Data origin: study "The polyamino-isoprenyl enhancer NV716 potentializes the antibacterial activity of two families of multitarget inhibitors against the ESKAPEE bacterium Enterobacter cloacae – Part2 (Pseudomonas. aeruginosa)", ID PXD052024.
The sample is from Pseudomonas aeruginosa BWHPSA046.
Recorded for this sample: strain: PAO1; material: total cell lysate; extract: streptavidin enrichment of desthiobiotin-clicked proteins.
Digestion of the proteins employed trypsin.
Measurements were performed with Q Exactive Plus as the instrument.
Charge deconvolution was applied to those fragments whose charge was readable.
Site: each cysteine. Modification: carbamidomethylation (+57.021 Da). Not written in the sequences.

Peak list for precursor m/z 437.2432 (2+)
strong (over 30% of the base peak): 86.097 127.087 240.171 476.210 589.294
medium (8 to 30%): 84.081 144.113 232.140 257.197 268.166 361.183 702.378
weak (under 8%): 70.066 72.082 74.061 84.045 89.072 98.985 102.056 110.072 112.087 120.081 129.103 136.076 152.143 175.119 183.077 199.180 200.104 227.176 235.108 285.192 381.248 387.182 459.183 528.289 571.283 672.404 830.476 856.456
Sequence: K(+43.01)LLDEGR
Posterior probability: 0.85
Other contenders: none of these, probability 0.15
Theoretical neutral mass: 872.4716 Da
Mass error: +0.3 ppm
Share of listed intensity explained: 70%
Bonds covered: 6 of 6
Protein: Elongation factor Tu (tufA, P09591)
Location: 267-273
Organism: Pseudomonas aeruginosa
Residues whose order the peaks leave open: none
Assigned peaks:
mz,ion
84.045,imm E-18
86.097,imm L/I
102.056,imm E
112.087,imm R-17
144.113,a1
175.119,y1
199.180,internal-LL-28
227.176,internal-LL
232.140,y2
257.197,a2
268.166,b2-17
285.192,b2
361.183,y3
381.248,b3-17
459.183,y4-17
476.210,y4
571.283,y5-18
589.294,y5
702.378,y6